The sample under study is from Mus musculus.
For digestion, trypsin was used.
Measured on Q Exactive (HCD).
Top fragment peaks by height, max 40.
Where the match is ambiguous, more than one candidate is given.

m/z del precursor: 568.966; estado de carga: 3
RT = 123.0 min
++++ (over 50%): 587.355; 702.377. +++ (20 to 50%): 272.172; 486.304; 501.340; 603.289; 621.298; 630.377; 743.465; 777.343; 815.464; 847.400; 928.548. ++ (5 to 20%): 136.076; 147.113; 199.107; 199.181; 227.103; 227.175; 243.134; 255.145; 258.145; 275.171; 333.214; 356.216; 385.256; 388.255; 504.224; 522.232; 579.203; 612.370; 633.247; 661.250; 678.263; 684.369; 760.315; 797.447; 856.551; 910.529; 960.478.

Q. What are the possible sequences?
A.
1) DGENYVVLLDTTLPR	confident, 99%

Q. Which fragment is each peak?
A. 136.076 imm. Y, 199.181 internal-LL-CO, 227.175 internal-LL, 255.145 y2-NH3, 272.172 y2, 385.256 y3, 486.304 y4, 579.203 b5, 587.355 y5, 661.250 b6-NH3, 684.369 y6-H2O, 702.377 y6, 760.315 b7-NH3, 777.343 b7, 797.447 y7-H2O, 815.464 y7, 910.529 y8-H2O, 928.548 y8
Likely interfering peptide: DPAHTVPELIELLQK (3+, m/z 568.32): 147.113 y1, 275.171 y2, 388.255 y3, 501.340 y4, 522.232 b5, 621.298 b6, 743.465 y6, 847.400 b8, 856.551 y7, 960.478 b9